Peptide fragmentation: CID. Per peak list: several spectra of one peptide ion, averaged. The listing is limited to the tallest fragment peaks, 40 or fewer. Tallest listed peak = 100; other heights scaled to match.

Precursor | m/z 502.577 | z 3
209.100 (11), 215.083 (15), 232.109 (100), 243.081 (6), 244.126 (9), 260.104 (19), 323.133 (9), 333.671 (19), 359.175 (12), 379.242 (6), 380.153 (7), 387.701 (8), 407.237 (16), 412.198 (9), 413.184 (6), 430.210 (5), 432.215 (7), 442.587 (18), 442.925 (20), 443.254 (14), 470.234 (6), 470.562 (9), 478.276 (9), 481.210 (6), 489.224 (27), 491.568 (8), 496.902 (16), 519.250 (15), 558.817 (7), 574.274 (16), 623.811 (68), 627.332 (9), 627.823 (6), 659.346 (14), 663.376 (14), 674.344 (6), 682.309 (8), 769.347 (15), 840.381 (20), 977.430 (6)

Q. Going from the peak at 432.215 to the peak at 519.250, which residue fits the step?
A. Gap 87.035: serine (S), residue mass 87.032.

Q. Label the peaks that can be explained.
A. 232.109 = a2 | 623.811 = y12++ | 489.224 = y9++ | 840.381 = y8 | 260.104 = b2 | 333.671 = b6++ | 574.274 = y11++ | 496.902 = parent-NH3+++ | 407.237 = int. VAVH | 519.250 = y5 | 769.347 = y7 | 359.175 = b3 | 209.100 = int. HA | 412.198 = b4-H2O | 244.126 = y2-NH3 | 682.309 = y6 | 432.215 = y4 | 977.430 = y9 | 430.210 = b4

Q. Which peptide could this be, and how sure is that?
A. C[+57.0215]VVAVHASYSGNNK
Probability correct: 99%

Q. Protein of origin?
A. Bowman-Birk type wound-induced proteinase inhibitor WIP1 (WIP1, P31862), residues 74 to 87.

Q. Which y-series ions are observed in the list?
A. y4, y5, y6, y7, y8, y9, y11 and y12.

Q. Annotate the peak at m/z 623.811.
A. Identity of m/z 623.811: y12++ - the last 12 residues (VAVHASYSGNNK), charge 2+.